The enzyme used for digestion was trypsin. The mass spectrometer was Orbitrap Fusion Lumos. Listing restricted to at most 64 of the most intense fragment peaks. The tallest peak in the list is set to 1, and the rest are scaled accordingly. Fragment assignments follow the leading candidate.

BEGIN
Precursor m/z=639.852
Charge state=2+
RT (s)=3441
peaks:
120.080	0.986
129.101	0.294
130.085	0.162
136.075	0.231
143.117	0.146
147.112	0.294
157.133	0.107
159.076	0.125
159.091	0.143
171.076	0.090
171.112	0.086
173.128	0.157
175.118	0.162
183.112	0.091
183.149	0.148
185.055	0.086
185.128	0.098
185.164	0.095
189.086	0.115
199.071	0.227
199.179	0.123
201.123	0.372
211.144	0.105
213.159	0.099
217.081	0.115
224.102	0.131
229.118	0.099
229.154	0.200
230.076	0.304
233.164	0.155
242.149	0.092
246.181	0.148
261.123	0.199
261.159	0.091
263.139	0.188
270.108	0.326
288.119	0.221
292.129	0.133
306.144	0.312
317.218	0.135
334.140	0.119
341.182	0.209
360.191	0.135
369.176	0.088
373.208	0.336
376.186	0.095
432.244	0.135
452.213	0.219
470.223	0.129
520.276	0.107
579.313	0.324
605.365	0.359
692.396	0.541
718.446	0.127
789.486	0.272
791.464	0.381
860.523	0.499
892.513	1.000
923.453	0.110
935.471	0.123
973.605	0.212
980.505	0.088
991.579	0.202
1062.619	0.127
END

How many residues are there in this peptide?
Its length is 12 residues.

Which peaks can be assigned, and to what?
147.112: y1, 246.181: y2, 317.218: y3, 432.244: y4, 579.313: y5, 692.396: y6, 791.464: y7, 892.513: y8, 991.579: y9, 1062.619: y10, 217.081: b2, 288.119: b3, 129.101: y1-H2O, 130.085: y1-NH3, 229.154: y2-NH3, 199.071: b2-H2O, 270.108: b3-H2O, 369.176: b4-H2O, 470.223: b5-H2O, 189.086: a2, 143.117: AV-CO internal, 159.076: SA internal, 171.112: AV internal, 173.128: VT-CO internal, 183.112: VT-H2O internal, 185.164: VL-CO internal, 201.123: VT internal, 213.159: VL internal, 233.164: LF-CO internal, 261.159: LF internal, 334.140: FDA internal, 376.186: LFD internal, 120.080: immonium F

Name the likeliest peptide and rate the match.
ESAVTVLFDAVK [99%]

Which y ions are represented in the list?
y1, y2, y3, y4, y5, y6, y7, y8, y9 and y10.

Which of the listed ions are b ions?
b2 and b3.